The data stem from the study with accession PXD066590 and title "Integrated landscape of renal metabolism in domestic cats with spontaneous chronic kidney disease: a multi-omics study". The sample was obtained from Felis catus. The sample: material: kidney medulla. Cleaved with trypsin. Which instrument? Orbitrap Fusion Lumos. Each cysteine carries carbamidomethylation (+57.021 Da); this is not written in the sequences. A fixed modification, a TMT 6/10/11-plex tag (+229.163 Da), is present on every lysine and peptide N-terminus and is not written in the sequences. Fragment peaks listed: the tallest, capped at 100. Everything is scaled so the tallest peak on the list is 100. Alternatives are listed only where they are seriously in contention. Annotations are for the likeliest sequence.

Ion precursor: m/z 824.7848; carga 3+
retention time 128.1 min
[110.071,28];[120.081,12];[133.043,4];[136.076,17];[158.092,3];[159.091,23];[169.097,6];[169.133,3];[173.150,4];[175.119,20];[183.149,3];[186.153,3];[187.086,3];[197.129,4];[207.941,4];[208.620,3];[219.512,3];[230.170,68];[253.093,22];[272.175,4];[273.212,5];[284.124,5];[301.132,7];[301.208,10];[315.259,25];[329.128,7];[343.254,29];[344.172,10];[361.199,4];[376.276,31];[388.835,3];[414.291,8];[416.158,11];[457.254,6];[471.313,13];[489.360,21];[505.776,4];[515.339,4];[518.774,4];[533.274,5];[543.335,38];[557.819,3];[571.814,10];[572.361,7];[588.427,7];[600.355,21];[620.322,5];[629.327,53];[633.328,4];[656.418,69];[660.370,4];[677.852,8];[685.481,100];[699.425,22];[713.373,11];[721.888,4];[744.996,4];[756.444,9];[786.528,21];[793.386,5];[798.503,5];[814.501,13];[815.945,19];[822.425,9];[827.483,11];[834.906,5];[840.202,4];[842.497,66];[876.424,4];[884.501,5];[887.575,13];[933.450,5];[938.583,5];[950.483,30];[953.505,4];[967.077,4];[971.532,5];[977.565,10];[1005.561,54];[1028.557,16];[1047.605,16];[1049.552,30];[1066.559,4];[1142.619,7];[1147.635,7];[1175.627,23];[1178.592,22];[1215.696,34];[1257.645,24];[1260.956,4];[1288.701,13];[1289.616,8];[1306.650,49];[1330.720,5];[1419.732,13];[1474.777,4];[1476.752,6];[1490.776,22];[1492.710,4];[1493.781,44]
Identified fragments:
* 376.28 = y1
* 489.36 = y2
* 588.43 = y3
* 685.48 = y4
* 786.53 = y5
* 887.58 = y6
* 1047.61 = y7
* 1215.70 = y9
* 1330.72 = y10
* 301.21 = b1
* 414.29 = b2
* 543.34 = b3
* 656.42 = b4
* 842.50 = b5
* 1005.56 = b6
* 1142.62 = b7
* 571.81 = b7++
* 1257.65 = b8
* 629.33 = b8++
* 677.85 = b9++
* 713.37 = b10++
* 793.39 = b11++
* 620.32 = b8-H2O++
* 834.91 = b12-H2O++
* 273.21 = a1
* 515.34 = a3
* 814.50 = a5
* 977.57 = a6
* 169.10 = internal PA
* 169.13 = internal PV-CO
* 197.13 = internal PV
* 253.09 = internal HD
* 284.12 = internal DPA
* 301.13 = internal YH
* 329.13 = internal PAC
* 416.16 = internal YHD
* 110.07 = Imm-H
* 133.04 = Imm-C(cam)
* 136.08 = Imm-Y
* 159.09 = Imm-W
* 230.17 = cleaved tag
Candidate sequences: {"AIELWYHDPACTTPVLK": 0.99}
Chemical formula: C109[13C]8H180N24[15N]2O30S; Precursor error: +1.5 ppm; Measured neutral mass: 2471.333 Da
Probably co-isolated: IQEVGAGSGFLWR (2+), giving y1 175.12, y2 361.20, b2 471.31, b3 600.36, b4 699.43, b5 756.44, y7 822.43, b6 827.48, b7 884.50, y9 950.48, b8 971.53, b9 1028.56, y10 1049.55, b10 1175.63, y11 1178.59, b11 1288.70, y12 1306.65